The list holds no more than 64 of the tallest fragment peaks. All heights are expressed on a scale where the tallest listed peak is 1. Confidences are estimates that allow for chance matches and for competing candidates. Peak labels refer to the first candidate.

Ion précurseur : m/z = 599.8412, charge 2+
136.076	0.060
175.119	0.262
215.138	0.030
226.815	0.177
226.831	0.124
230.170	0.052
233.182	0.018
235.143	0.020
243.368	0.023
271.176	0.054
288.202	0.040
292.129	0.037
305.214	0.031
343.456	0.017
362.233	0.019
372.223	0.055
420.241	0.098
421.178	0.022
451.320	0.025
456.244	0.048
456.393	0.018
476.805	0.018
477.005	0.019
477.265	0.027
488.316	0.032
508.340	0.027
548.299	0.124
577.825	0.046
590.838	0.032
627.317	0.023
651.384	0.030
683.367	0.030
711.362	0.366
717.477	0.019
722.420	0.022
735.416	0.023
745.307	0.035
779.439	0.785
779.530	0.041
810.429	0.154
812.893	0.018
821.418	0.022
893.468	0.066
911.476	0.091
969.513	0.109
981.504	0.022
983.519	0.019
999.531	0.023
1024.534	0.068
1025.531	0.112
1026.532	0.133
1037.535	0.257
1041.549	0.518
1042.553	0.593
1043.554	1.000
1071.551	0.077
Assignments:
136.076 imm(Y)
175.119 y1+
271.176 y2-NH3+
288.202 y2+
292.129 int(GAY)
305.214 whole tag
372.223 y3-NH3+
420.241 b1+
477.265 b2+
488.316 y4+
548.299 b3+
590.838 precursor-H2O++
651.384 y5+
683.367 a4+
711.362 b4+
722.420 y6+
779.439 y7+
810.429 b5+
893.468 b6-H2O+
911.476 b6+
Peptide call: [TMTpro]-DGAYVTLR
Confidence: near certain, 99%
Also possible: -
PTMs: a TMTpro tag on the N-terminus; Formula: C47[13C]7H88N12[15N]2O16; Monoisotopic mass: 1197.6678 Da; Error: +0.0 ppm; Intensity explained: 39%; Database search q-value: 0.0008; Precursor neutral mass: 1197.668 Da; Residues the ladder does not order: none

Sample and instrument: The peptides result from digestion with trypsin. Measured on Orbitrap Fusion Lumos.